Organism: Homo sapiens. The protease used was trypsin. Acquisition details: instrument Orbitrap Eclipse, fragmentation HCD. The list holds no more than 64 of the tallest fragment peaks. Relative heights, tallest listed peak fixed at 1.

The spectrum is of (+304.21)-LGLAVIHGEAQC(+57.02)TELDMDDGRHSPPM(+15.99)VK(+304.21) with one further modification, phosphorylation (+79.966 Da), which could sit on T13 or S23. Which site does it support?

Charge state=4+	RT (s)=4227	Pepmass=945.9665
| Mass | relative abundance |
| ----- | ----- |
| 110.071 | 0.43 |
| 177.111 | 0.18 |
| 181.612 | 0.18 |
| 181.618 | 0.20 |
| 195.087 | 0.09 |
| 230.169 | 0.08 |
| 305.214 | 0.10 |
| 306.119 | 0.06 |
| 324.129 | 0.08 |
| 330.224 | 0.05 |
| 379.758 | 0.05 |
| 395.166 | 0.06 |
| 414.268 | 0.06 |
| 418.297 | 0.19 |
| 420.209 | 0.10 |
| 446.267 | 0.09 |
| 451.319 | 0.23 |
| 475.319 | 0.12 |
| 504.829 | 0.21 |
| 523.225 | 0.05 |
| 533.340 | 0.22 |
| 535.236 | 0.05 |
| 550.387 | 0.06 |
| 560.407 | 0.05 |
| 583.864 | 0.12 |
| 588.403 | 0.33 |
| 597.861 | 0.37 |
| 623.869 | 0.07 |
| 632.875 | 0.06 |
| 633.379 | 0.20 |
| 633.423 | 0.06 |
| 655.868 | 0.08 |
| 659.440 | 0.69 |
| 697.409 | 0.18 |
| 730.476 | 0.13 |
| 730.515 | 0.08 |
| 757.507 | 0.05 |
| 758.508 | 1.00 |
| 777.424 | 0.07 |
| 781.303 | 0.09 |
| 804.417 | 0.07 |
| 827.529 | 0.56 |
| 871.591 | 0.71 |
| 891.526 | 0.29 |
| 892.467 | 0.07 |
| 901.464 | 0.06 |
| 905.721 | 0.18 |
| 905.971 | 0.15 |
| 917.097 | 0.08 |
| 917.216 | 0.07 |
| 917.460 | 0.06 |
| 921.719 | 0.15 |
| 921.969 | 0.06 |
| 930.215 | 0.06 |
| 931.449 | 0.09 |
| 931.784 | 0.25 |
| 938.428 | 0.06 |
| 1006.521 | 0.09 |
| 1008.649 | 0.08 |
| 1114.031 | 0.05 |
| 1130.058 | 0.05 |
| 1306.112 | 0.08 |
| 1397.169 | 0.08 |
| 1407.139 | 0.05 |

Placement on S23 fits b14++ at 892.467 and b16++ at 1006.521; placement on T13 does not. Site assignment: S23 ((+304.21)-LGLAVIHGEAQC(+57.02)TELDMDDGRHS(+79.97)PPM(+15.99)VK(+304.21)).

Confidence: near certain
Peak assignments:
758.508  b5
871.591  b6
659.440  b4
827.529  y5-CH4SO
110.071  H immonium
597.861  b9++
588.403  b3
891.526  y5
451.319  y1
533.340  b8++
504.829  b7++
633.379  b10++
418.297  b1
697.409  b11++
730.476  y4-CH4SO
475.319  b2
305.214  whole tag
1006.521  b16++
446.267  y5++
195.087  int HG
730.515  a5
1008.649  b7
655.868  y9-H3PO4++
324.129  int HGE
777.424  b12++
892.467  b14++
550.387  y2
306.119  int HGE-H2O
414.268  y5-CH4SO++
395.166  int HGEA
633.423  y3-CH4SO
560.407  a3